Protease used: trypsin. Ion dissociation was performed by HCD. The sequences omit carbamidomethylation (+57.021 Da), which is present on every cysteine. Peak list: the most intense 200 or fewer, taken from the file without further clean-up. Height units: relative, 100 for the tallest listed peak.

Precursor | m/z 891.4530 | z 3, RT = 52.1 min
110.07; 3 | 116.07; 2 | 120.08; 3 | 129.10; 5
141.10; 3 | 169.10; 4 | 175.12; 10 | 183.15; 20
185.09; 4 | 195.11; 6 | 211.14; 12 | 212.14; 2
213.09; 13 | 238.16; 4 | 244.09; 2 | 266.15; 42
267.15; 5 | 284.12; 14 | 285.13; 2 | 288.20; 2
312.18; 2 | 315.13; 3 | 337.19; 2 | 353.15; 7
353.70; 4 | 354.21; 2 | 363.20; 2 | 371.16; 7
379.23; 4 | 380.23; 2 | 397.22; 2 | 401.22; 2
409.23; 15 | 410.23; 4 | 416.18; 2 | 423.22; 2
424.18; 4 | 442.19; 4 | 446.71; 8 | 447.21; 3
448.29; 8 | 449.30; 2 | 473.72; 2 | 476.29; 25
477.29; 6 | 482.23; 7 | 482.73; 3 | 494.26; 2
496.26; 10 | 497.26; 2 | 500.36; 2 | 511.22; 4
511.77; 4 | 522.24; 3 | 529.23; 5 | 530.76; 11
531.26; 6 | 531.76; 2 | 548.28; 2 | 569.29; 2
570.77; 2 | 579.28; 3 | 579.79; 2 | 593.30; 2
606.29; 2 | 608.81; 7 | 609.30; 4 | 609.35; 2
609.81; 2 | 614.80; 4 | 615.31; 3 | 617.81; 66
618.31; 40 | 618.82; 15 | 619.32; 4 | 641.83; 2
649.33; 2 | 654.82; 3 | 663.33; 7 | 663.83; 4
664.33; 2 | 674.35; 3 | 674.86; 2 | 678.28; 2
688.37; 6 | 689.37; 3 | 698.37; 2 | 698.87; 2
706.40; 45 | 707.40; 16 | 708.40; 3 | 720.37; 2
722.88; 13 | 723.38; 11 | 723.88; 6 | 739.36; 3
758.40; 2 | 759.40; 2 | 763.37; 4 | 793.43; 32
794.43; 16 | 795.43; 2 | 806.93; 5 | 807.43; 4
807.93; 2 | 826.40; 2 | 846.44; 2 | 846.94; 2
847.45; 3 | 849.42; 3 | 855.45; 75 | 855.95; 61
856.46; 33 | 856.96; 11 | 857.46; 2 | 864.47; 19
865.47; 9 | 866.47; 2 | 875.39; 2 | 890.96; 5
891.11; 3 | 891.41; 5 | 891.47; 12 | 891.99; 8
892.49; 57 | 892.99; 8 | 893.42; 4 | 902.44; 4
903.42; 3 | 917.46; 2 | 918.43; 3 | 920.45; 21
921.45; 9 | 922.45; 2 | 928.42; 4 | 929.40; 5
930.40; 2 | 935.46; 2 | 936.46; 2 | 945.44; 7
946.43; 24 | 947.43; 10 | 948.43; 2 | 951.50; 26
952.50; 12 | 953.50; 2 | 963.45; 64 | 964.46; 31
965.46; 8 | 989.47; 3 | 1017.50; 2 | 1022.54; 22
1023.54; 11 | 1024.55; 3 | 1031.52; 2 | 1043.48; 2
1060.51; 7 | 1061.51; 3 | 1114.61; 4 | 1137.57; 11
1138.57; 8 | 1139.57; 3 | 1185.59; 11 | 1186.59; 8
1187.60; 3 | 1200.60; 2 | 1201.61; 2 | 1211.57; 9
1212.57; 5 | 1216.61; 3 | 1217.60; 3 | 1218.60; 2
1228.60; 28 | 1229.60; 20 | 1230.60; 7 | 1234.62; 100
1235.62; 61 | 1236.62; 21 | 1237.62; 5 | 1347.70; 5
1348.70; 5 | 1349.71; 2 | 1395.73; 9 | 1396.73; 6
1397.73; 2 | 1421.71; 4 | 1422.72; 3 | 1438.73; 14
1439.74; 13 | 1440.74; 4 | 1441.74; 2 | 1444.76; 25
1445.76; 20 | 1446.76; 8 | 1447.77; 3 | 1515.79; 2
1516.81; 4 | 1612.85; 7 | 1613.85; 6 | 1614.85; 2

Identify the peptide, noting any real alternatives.
KRDFTN[Deamidated]EAPPAPLPDASASPLSPHR, 0.98

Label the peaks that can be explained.
175.12 = y1; 312.18 = y2; 409.23 = y3; 496.26 = y4; 609.35 = y5; 706.40 = y6; 353.70 = y6++; 793.43 = y7; 397.22 = y7++; 864.47 = y8; 951.50 = y9; 1022.54 = y10; 511.77 = y10++; 1137.57 = y11; 569.29 = y11++; 1234.62 = y12; 617.81 = y12++; 1347.70 = y13; 674.35 = y13++; 1444.76 = y14; 722.88 = y14++; 1515.79 = y15; 758.40 = y15++; 1612.85 = y16; 806.93 = y16++; 855.45 = y17++; 763.37 = b6; 446.71 = b7++; 963.45 = b8; 482.23 = b8++; 1060.51 = b9; 530.76 = b9++; 579.28 = b10++; 1228.60 = b11; 614.80 = b11++; 663.33 = b12++; 1438.73 = b13; 847.45 = y8-NH3; 1216.61 = y12-H2O; 1217.60 = y12-NH3; 608.81 = y12-H2O++; 609.30 = y12-NH3++; 875.39 = b7-NH3; 945.44 = b8-H2O; 946.43 = b8-NH3; 473.72 = b8-NH3++; 1043.48 = b9-NH3; 522.24 = b9-NH3++; 570.77 = b10-NH3++; 1211.57 = b11-NH3; 606.29 = b11-NH3++; 654.82 = b12-NH3++; 1421.71 = b13-NH3; 935.46 = a8; 1200.60 = a11; 141.10 = int. AP-CO; 169.10 = int. AP; 183.15 = int. PL-CO; 185.09 = int. SP; 195.11 = int. PP; 211.14 = int. PL; 213.09 = int. PD; 266.15 = int. APP; 284.12 = int. PDA; 337.19 = int. APPA; 363.20 = int. PPAP; 371.16 = int. PDAS; 379.23 = int. PAPL; 423.22 = int. PLPD; 442.19 = int. PDASA; 476.29 = int. PPAPL; 494.26 = int. PLPDA; 529.23 = int. PDASAS; 110.07 = immonium H; 120.08 = immonium F; 267.15 = int. APP isotope; 285.13 = int. PDA isotope; 354.21 = y6++ isotope; 410.23 = y3 isotope; 447.21 = b7++ isotope; 477.29 = int. PPAPL isotope; 482.73 = b8++ isotope; 497.26 = y4 isotope; 531.26 = b9++ isotope; 531.76 = b9++ 2nd isotope; 579.79 = b10++ isotope; 615.31 = b11++ isotope; 618.31 = y12++ isotope; 618.82 = y12++ 2nd isotope; 619.32 = y12++ 3rd isotope; 663.83 = b12++ isotope; 664.33 = b12++ 2nd isotope; 674.86 = y13++ isotope; 707.40 = y6 isotope; 708.40 = y6 2nd isotope; 723.38 = y14++ isotope; 723.88 = y14++ 2nd isotope; 794.43 = y7 isotope; 795.43 = y7 2nd isotope; 807.43 = y16++ isotope; 807.93 = y16++ 2nd isotope; 855.95 = y17++ isotope; 856.46 = y17++ 2nd isotope; 856.96 = y17++ 3rd isotope; 865.47 = y8 isotope; 866.47 = y8 2nd isotope; 936.46 = a8 isotope; 947.43 = b8-NH3 isotope; 948.43 = b8-NH3 2nd isotope; 952.50 = y9 isotope; 953.50 = y9 2nd isotope; 964.46 = b8 isotope; 965.46 = b8 2nd isotope; 1023.54 = y10 isotope; 1024.55 = y10 2nd isotope; 1061.51 = b9 isotope; 1138.57 = y11 isotope; 1139.57 = y11 2nd isotope; 1201.61 = a11 isotope; 1212.57 = b11-NH3 isotope; 1218.60 = y12-NH3 isotope; 1229.60 = b11 isotope; 1230.60 = b11 2nd isotope; 1235.62 = y12 isotope; 1236.62 = y12 2nd isotope; 1237.62 = y12 3rd isotope; 1348.70 = y13 isotope; 1349.71 = y13 2nd isotope; 1422.72 = b13-NH3 isotope; 1439.74 = b13 isotope; 1440.74 = b13 2nd isotope; 1441.74 = b13 3rd isotope; 1445.76 = y14 isotope; 1446.76 = y14 2nd isotope; 1447.77 = y14 3rd isotope; 1613.85 = y16 isotope; 1614.85 = y16 2nd isotope

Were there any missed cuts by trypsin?
2 altogether: after K1 and R2.

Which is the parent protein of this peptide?
Myosin phosphatase Rho-interacting protein (MPRIP, Q6WCQ1), residues 344 to 368.

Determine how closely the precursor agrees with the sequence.
Against the calculated m/z of 891.4524, the error is +0.7 ppm.